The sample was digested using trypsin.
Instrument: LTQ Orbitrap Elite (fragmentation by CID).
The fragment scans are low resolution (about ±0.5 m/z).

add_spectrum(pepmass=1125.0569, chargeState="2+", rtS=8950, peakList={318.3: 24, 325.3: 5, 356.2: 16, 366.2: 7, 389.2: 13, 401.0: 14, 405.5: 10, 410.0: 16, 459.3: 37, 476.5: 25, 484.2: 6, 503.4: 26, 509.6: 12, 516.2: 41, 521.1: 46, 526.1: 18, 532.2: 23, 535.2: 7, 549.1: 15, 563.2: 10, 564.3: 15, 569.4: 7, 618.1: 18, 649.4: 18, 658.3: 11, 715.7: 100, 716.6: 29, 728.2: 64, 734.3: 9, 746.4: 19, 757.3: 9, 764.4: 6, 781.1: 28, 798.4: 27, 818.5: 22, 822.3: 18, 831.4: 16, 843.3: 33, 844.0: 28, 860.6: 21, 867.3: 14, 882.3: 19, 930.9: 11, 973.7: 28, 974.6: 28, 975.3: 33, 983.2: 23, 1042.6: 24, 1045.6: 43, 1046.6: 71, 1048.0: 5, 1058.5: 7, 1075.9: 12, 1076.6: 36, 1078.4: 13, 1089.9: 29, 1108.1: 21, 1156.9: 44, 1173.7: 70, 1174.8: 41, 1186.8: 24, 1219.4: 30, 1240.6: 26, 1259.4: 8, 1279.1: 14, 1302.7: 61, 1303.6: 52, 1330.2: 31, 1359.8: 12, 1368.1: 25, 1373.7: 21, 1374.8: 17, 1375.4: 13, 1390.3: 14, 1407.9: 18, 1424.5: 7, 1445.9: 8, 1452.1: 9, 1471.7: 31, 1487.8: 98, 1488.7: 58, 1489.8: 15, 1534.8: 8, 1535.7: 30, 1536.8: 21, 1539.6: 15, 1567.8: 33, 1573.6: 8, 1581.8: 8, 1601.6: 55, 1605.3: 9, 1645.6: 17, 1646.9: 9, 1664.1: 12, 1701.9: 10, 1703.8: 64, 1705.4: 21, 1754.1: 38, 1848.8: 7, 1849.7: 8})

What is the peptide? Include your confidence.
GDDFITLNAEQAMQGAADILR (prob. 0.99)

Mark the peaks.
516.2  y4
974.6  y9
1045.6  y10
1173.7  y11
1302.7  y12
1373.7  y13
1487.8  y14
1701.9  y16
649.4  b6
1076.6  b10
1534.8  b14
1848.8  b18
569.4  y5-H2O
1058.5  b10-H2O
1174.8  y11 M+1
1303.6  y12 M+1
1374.8  y13 M+1
1488.7  y14 M+1
1849.7  b18 M+1

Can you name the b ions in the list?
b6, b10, b14 and b18.

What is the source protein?
NADH-quinone oxidoreductase subunit G (nuoG, Q8XCX2), residues 287 to 307.